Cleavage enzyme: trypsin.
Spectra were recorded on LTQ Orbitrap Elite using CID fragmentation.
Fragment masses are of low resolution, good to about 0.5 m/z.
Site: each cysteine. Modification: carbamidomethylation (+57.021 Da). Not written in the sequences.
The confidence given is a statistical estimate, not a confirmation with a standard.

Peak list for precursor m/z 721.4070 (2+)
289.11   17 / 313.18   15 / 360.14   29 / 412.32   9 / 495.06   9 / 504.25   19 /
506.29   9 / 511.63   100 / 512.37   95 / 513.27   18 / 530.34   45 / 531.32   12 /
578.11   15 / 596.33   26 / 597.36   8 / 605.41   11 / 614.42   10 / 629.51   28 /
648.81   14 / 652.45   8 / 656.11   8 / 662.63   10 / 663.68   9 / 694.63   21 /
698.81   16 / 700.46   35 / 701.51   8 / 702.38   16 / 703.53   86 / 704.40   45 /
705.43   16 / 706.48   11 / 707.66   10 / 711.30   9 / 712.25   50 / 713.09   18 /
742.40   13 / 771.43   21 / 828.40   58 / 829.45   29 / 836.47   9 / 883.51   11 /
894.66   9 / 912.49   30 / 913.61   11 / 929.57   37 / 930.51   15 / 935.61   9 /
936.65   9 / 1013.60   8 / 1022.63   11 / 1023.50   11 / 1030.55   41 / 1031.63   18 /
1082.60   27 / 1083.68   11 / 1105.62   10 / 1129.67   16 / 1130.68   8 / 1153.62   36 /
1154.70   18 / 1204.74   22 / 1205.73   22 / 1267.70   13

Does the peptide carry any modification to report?
Yes, specifically acetylation on K9 and acetylation on K10.

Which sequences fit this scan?
AIQVTTGAK[+42.0106]K[+42.0106]ANR
Estimated probability: 90%

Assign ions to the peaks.
y4-H2O	512.37
y7	828.40
precursor-H2O 2+	712.25
y4	530.34
y9	1030.55
y8	929.57
b11	1153.62
y5	700.46
b9	912.49
y7 13C	829.45
y3	360.14
y11 2+	629.51
b10	1082.60
b6-H2O	596.33
y6	771.43
y9 13C	1031.63
b11 13C	1154.70
y2	289.11
y10	1129.67
b3	313.18
y8 13C	930.51
b12	1267.70
b8	742.40
y4 13C	531.32
b10 13C	1083.68
b9 13C	913.61
b6	614.42
b4	412.32
b6-H2O 13C	597.36
y10 13C	1130.68
y5 13C	701.51